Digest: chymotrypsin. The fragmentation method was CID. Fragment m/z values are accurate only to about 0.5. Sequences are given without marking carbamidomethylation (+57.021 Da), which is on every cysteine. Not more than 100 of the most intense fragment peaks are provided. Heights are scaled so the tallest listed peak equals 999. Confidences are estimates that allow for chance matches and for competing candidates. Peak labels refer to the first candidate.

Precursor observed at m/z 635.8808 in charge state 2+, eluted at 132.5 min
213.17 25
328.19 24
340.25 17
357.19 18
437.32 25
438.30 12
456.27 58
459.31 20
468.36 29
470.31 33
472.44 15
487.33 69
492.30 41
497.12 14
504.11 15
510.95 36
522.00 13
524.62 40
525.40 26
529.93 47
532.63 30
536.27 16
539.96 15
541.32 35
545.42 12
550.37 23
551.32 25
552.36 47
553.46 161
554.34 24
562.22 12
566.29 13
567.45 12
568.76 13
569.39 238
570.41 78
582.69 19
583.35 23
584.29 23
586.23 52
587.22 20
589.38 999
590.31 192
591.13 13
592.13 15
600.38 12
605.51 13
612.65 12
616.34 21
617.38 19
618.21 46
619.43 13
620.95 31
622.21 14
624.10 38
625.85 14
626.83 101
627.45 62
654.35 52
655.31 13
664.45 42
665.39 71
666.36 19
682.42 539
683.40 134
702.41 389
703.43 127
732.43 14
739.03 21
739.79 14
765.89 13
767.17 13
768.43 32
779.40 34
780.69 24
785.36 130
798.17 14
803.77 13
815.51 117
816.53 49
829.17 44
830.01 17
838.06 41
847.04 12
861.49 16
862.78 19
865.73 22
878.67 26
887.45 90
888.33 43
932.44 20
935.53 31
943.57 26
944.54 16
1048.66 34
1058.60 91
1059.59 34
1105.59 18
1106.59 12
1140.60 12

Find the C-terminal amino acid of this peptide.
That is phenylalanine (F).

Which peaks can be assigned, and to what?
mz,ion
492.30,y4
589.38,y5 +P
702.41,y6 +L
815.51,y7 +I
943.57,y8 +Q
1058.60,y9 +D
529.93,y9^2+
213.17,b2 +VL
328.19,b3 +D
456.27,b4 +Q
569.39,b5 +I
682.42,b6 +L
779.40,b7 +P
935.53,b8 +R
1048.66,b9 +L
553.46,b10^2+ +G
551.32,b5-H2O
552.36,b5-NH3
664.45,b6-H2O
665.39,b6-NH3
541.32,a5
626.83,precursor-H2O^2+
570.41,b5 iso1
590.31,y5 iso1
666.36,b6-NH3 iso1
683.40,b6 iso1
703.43,y6 iso1
816.53,y7 iso1
944.54,y8 iso1
1059.59,y9 iso1

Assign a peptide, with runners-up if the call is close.
VLDQILPRLGF (99%)

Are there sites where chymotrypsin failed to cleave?
Cleavage was missed after L2 and L9, for a total of 2.

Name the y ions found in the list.
y4, y5, y6, y7, y8 and y9.

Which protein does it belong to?
Kallistatin (SERPINA4, P29622), residues 328 to 338.